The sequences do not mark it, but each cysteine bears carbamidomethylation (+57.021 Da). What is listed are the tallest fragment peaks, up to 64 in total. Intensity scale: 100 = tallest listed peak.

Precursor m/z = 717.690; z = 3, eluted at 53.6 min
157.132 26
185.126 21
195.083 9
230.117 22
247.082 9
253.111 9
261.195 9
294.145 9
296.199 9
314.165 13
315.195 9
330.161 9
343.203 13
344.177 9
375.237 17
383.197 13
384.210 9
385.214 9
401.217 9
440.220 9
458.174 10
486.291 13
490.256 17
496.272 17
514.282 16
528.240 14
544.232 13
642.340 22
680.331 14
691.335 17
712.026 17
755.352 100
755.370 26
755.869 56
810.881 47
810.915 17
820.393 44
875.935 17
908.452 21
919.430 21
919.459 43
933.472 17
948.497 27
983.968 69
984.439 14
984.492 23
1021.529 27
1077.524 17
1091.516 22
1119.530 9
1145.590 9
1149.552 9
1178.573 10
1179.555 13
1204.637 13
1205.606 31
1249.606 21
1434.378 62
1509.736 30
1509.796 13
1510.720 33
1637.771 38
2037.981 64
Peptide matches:
1. LAESLQPYATEKENSDLSR (99%)
PTMs: none | Monoisotopic mass: 2150.0491 Da | Explained intensity: 46% | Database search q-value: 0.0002 | Species: Fasciola hepatica | Observed mass: 2150.048 Da | Residues whose order the peaks leave open: P7-Y8, E11-K12, N14-S15, L17-R19
Marked peaks:
  157.132 a2
  185.126 b2
  314.165 b3
  375.237 y3
  383.197 b4-H2O
  486.291 a5
  490.256 y4
  496.272 b5-H2O
  514.282 b5
  642.340 b6
  691.335 y6
  712.026 prec-NH3^3+
  755.370 y13^2+
  810.881 y14-NH3^2+
  820.393 y7
  875.935 y15^2+
  919.459 y16^2+
  983.968 y17^2+
  1077.524 y9
  1178.573 y10
  1249.606 y11
  1509.736 y13
  1637.771 y14
  2037.981 y18

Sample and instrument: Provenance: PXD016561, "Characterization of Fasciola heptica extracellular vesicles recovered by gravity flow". This one is from Fasciola hepatica. Extracellular vesicles from 5 h adult worm excretory-secretory culture, concentrated by gravity flow dialysis (1000 kDa) and 0.2 µm filtered; in-solution trypsin digestion, C18 stage tip, nanoLC-ESI-MS/MS on Orbitrap Fusion, Mascot/Scaffold search. Conditions of this sample: material: extracellular vesicles from excretory-secretory products; time: adult stage, 5 h culture; extract: gravity flow dialysis isolation. Digestion enzyme: trypsin.